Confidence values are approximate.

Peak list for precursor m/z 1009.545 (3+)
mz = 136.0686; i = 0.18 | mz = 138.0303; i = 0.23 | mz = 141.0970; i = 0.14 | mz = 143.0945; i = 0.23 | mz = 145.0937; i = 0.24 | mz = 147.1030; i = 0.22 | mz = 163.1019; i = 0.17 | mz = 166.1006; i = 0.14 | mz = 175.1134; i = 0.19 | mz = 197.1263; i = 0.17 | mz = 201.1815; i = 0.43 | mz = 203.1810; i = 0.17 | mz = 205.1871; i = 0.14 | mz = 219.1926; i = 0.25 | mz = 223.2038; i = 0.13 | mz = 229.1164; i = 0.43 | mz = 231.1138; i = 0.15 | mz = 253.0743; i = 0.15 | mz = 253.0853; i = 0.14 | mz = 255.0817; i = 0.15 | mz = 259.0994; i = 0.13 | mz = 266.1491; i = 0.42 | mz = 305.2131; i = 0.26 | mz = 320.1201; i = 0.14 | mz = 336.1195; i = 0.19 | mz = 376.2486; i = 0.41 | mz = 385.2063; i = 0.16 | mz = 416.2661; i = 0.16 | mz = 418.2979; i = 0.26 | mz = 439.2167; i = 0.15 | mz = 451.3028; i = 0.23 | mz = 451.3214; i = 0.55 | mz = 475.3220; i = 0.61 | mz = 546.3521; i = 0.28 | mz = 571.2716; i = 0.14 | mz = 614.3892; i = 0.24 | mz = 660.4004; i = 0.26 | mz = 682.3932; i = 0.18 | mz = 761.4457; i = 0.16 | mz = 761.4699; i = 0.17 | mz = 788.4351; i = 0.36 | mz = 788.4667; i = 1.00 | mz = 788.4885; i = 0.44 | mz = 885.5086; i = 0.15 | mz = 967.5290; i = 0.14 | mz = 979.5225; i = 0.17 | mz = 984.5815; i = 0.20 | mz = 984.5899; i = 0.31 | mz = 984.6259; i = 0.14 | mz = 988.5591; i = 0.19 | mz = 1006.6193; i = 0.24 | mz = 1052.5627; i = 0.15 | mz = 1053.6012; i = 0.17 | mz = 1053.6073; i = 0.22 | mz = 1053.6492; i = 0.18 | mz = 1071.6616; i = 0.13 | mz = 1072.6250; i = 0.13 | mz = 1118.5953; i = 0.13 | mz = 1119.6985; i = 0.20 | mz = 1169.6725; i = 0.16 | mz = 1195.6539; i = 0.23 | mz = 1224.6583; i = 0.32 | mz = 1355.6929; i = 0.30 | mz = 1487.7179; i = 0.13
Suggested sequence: [+304.2054]-AVANQPVSVAIDAMGYDMQFYK[+304.2054]
Probability correct: 0.90
Elemental formula: C122[13C]14H212N32[15N]2O39S2 | Calculated monoisotopic mass: 3025.5503 Da | Backbone bonds with an ion: 10 of 21 | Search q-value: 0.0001 | Neutral mass: 3025.613 Da | Stretches of unproven order: S8-Q19
Interpreted peaks:
b5 788.4667
b2 475.3220
y1 451.3214
b1 376.2486
b3 546.3521
b4 660.4004
whole tag 305.2131
y2 614.3892
b7 984.5815
internal-GYD 336.1195
b8-H2O 1053.6012
y3 761.4457
b6 885.5086

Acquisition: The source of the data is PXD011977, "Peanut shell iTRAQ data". Material from Arachis hypogaea was analysed. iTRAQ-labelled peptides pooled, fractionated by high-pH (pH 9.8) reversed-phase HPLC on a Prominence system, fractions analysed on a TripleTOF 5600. Sample details: run type: fraction series; material: shell; extract: high-pH reversed-phase peptide fraction; itraq channels: mixed treatment conditions. The proteins had been digested by trypsin. Spectra were acquired on TripleTOF 5600.